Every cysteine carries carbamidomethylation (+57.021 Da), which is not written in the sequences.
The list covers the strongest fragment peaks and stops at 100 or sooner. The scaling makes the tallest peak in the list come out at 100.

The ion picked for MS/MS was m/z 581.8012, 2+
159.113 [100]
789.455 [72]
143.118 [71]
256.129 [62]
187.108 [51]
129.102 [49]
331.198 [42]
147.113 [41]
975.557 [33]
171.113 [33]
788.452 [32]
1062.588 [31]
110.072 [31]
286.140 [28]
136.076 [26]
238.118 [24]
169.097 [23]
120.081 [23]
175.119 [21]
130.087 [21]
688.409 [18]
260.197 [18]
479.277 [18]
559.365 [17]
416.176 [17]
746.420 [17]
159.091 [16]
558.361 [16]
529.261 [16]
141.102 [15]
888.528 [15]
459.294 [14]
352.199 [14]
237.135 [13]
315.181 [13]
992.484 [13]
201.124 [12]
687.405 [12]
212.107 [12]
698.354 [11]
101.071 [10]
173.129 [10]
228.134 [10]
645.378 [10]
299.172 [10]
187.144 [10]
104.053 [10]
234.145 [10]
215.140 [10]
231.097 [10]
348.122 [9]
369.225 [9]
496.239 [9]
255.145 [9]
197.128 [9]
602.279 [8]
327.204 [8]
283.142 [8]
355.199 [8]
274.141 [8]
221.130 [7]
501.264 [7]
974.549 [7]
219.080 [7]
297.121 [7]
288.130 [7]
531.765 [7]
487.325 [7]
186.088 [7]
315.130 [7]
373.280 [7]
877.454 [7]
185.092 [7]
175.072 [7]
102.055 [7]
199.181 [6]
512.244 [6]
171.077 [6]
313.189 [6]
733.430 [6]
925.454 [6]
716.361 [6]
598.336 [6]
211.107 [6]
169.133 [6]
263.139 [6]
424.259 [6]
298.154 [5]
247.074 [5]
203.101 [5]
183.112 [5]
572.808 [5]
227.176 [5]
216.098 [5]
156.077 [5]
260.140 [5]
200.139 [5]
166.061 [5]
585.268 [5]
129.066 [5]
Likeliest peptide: GLDMTWKPSK
Match confidence: 99%
Close rivals: none in contention
PTMs: none
Calculated mass: 1161.5852 Da
Mass error: +2.2 ppm
Explained intensity: 26%
Bond coverage: 8 of 9
Source protein: Uncharacterized protein YNL134C (YNL134C, P53912)
Species: Saccharomyces cerevisiae
Neutral mass: 1161.588 Da
Cleavage: one end was not made by the enzyme
Interpreted peaks: 104.053: imm(M); 129.102: y1-H2O; 130.087: y1-NH3; 143.118: a2; 147.113: y1; 159.091: imm(W); 171.113: b2; 234.145: y2; 286.140: b3; 313.189: y3-H2O; 331.198: y3; 348.122: int(DMT); 459.294: y4; 645.378: y5; 746.420: y6; 877.454: y7; 992.484: y8

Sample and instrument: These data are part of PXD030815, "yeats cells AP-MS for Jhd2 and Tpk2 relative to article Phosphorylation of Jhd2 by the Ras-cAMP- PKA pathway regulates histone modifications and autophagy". Sample species: Saccharomyces cerevisiae. The sample: material: affinity-purified protein complexes from cell lysate; medium: YPD rich medium; time: grown to OD600 1.0; extract: anti-FLAG or IgG bead affinity purification, on-bead trypsin digest. Digestion of the proteins employed trypsin. Precursors were fragmented using HCD; instrument: Q Exactive HF.